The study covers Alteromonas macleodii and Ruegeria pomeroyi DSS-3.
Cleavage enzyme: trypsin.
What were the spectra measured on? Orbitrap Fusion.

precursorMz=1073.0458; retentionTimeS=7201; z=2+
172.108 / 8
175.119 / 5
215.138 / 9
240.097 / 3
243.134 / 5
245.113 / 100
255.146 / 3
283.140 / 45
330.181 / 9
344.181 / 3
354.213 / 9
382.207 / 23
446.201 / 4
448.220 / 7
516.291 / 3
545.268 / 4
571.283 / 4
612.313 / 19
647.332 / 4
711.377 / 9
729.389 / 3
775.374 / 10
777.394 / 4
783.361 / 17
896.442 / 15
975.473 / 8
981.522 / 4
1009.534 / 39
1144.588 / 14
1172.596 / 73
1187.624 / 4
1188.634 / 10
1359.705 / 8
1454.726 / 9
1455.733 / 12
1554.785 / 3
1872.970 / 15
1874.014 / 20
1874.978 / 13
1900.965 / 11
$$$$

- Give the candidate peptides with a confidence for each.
  DAIRDPDLIYPGQVFTVPE
Probability: 99%

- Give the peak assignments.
  245.113: y2, 344.181: y3, 571.283: b5, 783.361: b7, 896.442: b8, 1009.534: b9, 1172.596: b10, 1454.726: b13, 777.394: b14++, 1900.965: b17, 1872.970: a17, 283.140: int. PGQ, 382.207: int. PGQV, 446.201: int. YPGQ, 1455.733: b13 isotope

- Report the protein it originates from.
  LysM domain protein (SPO2336, Q5LQZ6, Ruegeria pomeroyi), residues 534 to 552.

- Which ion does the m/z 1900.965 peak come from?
  m/z 1900.965, ion b17, the first 17 residues (DAIRDPDLIYPGQVFTV), charge 1+.